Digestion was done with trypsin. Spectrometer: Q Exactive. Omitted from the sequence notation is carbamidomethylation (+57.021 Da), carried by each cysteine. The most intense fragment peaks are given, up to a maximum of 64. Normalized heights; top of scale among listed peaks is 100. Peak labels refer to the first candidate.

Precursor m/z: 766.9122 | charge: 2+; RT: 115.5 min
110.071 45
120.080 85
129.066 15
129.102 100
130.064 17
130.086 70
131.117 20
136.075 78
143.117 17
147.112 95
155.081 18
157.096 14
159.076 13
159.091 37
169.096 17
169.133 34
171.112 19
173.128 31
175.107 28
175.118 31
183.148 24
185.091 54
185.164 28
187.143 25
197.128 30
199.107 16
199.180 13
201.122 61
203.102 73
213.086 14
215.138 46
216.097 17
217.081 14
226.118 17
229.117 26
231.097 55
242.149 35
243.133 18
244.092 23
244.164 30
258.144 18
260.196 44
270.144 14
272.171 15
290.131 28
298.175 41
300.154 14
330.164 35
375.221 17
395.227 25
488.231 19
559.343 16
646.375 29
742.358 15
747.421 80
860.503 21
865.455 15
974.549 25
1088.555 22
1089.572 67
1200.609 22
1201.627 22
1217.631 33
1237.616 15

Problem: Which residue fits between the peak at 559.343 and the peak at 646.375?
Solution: The residue mass of serine (S) is 87.032, which matches the gap of 87.032.

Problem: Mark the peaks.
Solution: 147.112 is y1, 260.196 is y2, 375.221 is y3, 559.343 is y5, 646.375 is y6, 747.421 is y7, 860.503 is y8, 974.549 is y9, 1089.572 is y10, 1217.631 is y11, 203.102 is b2, 129.102 is y1-H2O, 130.086 is y1-NH3, 1200.609 is y11-NH3, 185.091 is b2-H2O, 298.175 is b3-H2O, 175.107 is a2, 300.154 is int ALD

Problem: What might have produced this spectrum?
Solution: TTIQDNITSALDIK (confident, 99%)